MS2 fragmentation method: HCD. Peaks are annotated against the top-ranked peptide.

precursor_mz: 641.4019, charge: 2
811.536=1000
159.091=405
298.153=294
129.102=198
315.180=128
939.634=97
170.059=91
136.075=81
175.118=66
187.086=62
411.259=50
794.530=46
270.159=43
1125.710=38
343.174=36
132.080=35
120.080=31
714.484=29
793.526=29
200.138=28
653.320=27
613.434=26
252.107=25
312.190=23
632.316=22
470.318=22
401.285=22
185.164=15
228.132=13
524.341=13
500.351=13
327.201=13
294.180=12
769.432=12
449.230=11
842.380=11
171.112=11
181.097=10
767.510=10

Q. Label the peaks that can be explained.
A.
* 175.118 = y1
* 401.285 = y3
* 500.351 = y4
* 613.434 = y5
* 714.484 = y6
* 811.536 = y7
* 939.634 = y8
* 470.318 = y8^2
* 1125.710 = y9
* 343.174 = b3
* 793.526 = y7-18
* 129.102 = a2
* 315.180 = a3
* 294.180 = internal-PTL-18
* 312.190 = internal-PTL
* 327.201 = internal-KPT
* 411.259 = internal-PTLV
* 524.341 = internal-PTLVI
* 159.091 = immonium W

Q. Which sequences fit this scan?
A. GVWKPTLVILR (prob. 99%)

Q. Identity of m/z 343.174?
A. m/z: 343.174 | Ion: b3 | Description: the first 3 residues (GVW), charge 1+